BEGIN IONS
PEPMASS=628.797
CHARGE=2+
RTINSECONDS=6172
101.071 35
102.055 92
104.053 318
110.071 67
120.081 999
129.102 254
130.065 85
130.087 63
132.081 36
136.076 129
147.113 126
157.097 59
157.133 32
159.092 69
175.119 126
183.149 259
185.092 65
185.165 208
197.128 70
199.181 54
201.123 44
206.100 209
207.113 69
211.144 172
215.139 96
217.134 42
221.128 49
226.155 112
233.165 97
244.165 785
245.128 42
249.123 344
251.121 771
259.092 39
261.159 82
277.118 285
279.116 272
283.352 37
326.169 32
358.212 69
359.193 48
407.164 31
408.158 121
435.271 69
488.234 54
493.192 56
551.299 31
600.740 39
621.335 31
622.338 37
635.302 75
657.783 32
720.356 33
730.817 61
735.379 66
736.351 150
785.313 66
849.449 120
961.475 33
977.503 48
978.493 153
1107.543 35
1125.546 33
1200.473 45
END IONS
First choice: MFEITFEDPK
Confidence: secure, 99%
Alternatives: nothing close
PTMs: none | Intensity explained: 60% | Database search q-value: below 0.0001 | From protein: Bifunctional glutamate/proline--tRNA ligase (eprs1, A0A8C4NRT5) | Protein positions: 1426-1435 | Taxon: Dicentrarchus labrax | Stretches of unproven order: none
Peak annotations: 102.055: Imm-E; 104.053: Imm-M; 120.081: Imm-F; 129.102: y1-H2O; 130.087: y1-NH3; 147.113: y1; 197.128: internal-IT-H2O; 215.139: internal-IT; 221.128: internal-TF-CO; 226.155: y2-H2O; 244.165: y2; 249.123: internal-TF; 251.121: a2; 279.116: b2; 359.193: y3; 408.158: b3; 488.234: y4; 493.192: internal-TFED; 635.302: y5; 736.351: y6; 1107.543: y9-H2O; 1125.546: y9
Looks chimeric with: FEELNADLFR, charge 2, m/z 627.31; its peaks: 175.119: y1; 277.118: b2; 435.271: y3; 621.335: y5; 735.379: y6; 977.503: y8

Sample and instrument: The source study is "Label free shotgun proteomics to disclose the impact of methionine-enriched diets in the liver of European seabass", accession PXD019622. Sampled organism(s): Dicentrarchus labrax. Sample conditions: material: liver; time: 85 days of feeding. The peptides come from proteins digested with trypsin. The peptides were measured on Q Exactive.